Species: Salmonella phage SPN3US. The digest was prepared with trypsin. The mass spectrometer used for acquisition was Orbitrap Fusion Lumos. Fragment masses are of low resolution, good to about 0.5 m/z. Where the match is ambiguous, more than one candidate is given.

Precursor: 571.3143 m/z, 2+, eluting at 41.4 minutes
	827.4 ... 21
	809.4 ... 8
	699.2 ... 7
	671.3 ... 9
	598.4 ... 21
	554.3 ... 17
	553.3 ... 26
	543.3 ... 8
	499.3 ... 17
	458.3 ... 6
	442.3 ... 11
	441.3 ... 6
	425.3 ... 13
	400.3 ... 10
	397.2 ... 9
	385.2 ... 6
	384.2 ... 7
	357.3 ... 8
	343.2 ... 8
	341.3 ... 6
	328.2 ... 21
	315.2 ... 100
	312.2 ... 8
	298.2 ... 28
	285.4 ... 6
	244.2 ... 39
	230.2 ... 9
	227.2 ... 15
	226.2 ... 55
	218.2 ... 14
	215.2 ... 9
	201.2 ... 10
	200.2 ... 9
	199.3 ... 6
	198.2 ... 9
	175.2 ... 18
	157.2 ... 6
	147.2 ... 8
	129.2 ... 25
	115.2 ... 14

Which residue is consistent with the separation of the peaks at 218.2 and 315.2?
Observed 97.0, residue mass 97.1, matched to proline (P).

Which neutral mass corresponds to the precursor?
1140.614 Da, where the mass equals 2 times (m/z − 1.00728).

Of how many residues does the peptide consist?
It contains 11 residues.

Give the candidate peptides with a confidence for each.
GVKDVVTQPQA
Estimated confidence: 0.99

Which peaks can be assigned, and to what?
129.2 → a2
157.2 → b2
200.2 → y2-18
201.2 → y2-17
218.2 → y2
285.4 → b3
298.2 → y3-17
315.2 → y3
400.3 → b4
425.3 → y4-18
499.3 → b5
598.4 → b6
809.4 → b8-18
827.4 → b8